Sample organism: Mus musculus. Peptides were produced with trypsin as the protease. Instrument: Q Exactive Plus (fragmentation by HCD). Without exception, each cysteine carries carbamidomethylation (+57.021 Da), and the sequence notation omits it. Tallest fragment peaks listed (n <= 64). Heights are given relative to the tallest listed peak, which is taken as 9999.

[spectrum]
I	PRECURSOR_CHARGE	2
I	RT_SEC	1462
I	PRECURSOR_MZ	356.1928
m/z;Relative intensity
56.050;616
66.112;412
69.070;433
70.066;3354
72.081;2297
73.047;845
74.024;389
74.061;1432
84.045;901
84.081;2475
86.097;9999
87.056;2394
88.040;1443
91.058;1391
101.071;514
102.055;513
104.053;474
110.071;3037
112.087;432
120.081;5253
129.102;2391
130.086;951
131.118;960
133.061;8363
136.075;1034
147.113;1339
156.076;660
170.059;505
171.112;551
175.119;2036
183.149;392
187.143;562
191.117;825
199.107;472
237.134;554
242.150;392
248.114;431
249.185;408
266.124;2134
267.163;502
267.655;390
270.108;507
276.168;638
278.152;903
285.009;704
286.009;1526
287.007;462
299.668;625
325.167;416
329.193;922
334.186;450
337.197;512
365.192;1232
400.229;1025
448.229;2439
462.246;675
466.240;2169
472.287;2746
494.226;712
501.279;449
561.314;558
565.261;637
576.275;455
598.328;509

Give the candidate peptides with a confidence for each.
  GAHVTIN (90%)

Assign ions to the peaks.
- immonium V, 72.081
- immonium T, 74.061
- immonium L/I, 86.097
- immonium N, 87.056
- a2, 101.071
- immonium H, 110.071
- y1, 133.061
- b3-H2O, 248.114
- b3, 266.124
- a4, 337.197
- b4, 365.192
- b5-H2O, 448.229
- b5, 466.240
- b6-H2O, 561.314

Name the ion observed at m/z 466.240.
m/z 466.240, ion b5, the first 5 residues (GAHVT), charge 1+.